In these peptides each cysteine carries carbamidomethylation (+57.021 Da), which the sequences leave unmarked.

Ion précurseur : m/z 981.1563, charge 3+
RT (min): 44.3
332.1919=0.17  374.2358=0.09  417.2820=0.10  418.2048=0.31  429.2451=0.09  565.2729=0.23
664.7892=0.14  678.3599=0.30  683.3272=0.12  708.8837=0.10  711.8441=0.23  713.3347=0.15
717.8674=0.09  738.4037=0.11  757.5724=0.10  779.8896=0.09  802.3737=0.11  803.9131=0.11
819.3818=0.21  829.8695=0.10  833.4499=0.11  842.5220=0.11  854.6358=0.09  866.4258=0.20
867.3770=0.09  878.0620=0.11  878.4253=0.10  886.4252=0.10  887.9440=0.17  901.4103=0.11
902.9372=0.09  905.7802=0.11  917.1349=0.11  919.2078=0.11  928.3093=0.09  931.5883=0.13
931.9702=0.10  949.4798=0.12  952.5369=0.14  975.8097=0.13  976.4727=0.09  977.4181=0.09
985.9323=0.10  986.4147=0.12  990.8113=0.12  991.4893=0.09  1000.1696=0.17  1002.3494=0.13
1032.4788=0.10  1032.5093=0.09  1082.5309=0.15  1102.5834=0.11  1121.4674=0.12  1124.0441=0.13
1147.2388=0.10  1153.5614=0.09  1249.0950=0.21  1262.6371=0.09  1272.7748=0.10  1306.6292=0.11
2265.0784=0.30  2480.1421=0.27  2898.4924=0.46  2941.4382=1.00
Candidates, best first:
1. IFAIPGHPIAGTEQSGPDAGFAELFENR (prob. 0.90)
Modifications: none; Elemental formula: C133H197N35O41; Calculated monoisotopic mass: 2940.4406 Da; Matched intensity: 41%; Source protein: prephenate dehydrogenase (CCNA_02307, A0A0H3CA35); Protein's organism: Caulobacter vibrioides; Observed mass: 2940.447 Da; Order not fixed by the main ion series: I1-A3, P5-E13, Q14-S15, P17-D18, G20-F21, A22-E23, E26-R28
Identified fragments: precursor+ (2941.4382) | y3+ (418.2048) | y5+ (678.3599) | y24-NH3+ (2480.1421) | y13++ (711.8441) | y4+ (565.2729) | y24++ (1249.0950) | y15++ (819.3818) | b3+ (332.1919) | y9+ (1082.5309) | b23-NH3++ (1124.0441) | y12++ (683.3272) | y7+ (878.4253) | b18-NH3++ (886.4252) | b21++ (1032.5093) | y10+ (1153.5614) | b25++ (1262.6371) | b16-H2O++ (779.8896)

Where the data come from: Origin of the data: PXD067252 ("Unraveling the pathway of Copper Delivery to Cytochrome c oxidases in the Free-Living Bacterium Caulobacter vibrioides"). The sample is from Caulobacter vibrioides NA1000. Sample details: strain: NA1000; material: whole cells. The protease used was trypsin. Acquisition instrument: timsTOF Pro.